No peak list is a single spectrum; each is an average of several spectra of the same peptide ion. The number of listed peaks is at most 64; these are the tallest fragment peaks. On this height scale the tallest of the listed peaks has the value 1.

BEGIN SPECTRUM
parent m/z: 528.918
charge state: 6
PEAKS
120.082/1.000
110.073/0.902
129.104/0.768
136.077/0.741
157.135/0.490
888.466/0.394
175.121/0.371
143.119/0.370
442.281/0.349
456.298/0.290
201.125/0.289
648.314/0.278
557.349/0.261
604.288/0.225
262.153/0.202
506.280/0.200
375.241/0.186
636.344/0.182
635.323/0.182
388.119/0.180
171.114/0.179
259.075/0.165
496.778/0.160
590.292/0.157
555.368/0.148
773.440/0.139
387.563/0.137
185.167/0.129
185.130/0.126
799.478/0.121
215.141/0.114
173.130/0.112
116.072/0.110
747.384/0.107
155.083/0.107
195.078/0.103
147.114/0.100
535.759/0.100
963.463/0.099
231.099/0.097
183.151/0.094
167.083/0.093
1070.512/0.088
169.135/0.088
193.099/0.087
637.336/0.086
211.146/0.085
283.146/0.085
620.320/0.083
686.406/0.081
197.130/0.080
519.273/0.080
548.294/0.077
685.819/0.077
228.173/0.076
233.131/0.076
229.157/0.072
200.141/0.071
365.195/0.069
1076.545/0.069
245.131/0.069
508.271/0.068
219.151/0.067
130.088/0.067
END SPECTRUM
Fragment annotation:
y1 175.12
y2 262.15
y3 375.24
y4 506.28
y5 635.32
b3 365.20
b5 519.27
b6 648.31
b7 747.38
b10 1070.51
b10 2+ 535.76
b11 2+ 604.29
b12 2+ 685.82
a6 620.32
int. PRPGEV 636.34
imm(H) 110.07
imm(F) 120.08
imm(Y) 136.08
int. PRPGEV M+1 637.34
Match: Q[Gln->pyro-Glu]PRPGEVHGEHYFFVNHDEFKEMISR
Assignment confidence: 0.90
PTMs: cyclisation to pyroglutamate on Q1 | Monoisotopic mass: 3167.4672 Da | Explained intensity: 42% | Bond coverage: 12 of 25 | From protein: Guanylate kinase (gmk, P60546) | Protein positions: 43-68 | Organism: Escherichia coli | Residues whose order the peaks leave open: Q1-R3, P4-G5, H8-E10, F13-K21

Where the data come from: The analysed material came from Escherichia coli. Which fragmentation method? HCD.